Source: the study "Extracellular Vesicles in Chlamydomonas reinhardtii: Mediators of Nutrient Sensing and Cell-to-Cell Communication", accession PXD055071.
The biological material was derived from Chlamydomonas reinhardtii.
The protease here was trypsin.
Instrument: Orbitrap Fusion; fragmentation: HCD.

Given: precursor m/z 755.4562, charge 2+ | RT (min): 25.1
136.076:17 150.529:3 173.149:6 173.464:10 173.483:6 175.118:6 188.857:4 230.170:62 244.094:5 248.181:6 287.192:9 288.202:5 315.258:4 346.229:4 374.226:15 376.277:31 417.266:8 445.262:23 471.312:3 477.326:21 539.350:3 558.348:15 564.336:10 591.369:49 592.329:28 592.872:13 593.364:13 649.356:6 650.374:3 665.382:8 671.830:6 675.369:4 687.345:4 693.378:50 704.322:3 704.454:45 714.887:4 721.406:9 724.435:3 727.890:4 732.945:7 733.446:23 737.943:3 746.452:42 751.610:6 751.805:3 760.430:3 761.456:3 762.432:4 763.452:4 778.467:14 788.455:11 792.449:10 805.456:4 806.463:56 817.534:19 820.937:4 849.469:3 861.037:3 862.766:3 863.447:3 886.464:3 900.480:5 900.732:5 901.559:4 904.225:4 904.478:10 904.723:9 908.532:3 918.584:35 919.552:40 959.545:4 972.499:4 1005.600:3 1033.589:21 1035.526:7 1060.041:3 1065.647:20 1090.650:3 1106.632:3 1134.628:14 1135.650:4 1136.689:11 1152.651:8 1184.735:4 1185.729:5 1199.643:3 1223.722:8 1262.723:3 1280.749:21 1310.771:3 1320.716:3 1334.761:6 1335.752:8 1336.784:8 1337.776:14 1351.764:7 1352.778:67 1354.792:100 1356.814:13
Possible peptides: {"[TMT6plex]-GSAFTIINTK[TMT6plex]": "99%"}
Modifications: a TMT 6/10/11-plex tag on the N-terminus and a TMT 6/10/11-plex tag on K10; Molecular formula: C63[13C]8H118N14[15N]2O19; Share of listed intensity explained: 53%; From protein: Protein kinase domain-containing protein (CHLRE_17g739250v5, A0A2K3CRL8); Location: 424-433; Measured neutral mass: 1508.898 Da; Order taken from the database: none
Labelled peaks:
mz,ion
230.17,intact tag
806.46,b6
693.38,b5
591.37,y3
704.45,y4
746.45,prec-H2O^2
919.55,b7
918.58,y6
376.28,y1
592.33,b4
445.26,b3
477.33,y2
1033.59,b8
1065.65,y7
817.53,y5
374.23,b2
1134.63,b9
778.47,a6
1136.69,y8
788.46,b6-H2O
564.34,a4
287.19,b1
1223.72,y9
417.27,a3
665.38,a5
346.23,a2
675.37,b5-H2O
901.56,y6-NH3
1005.60,a8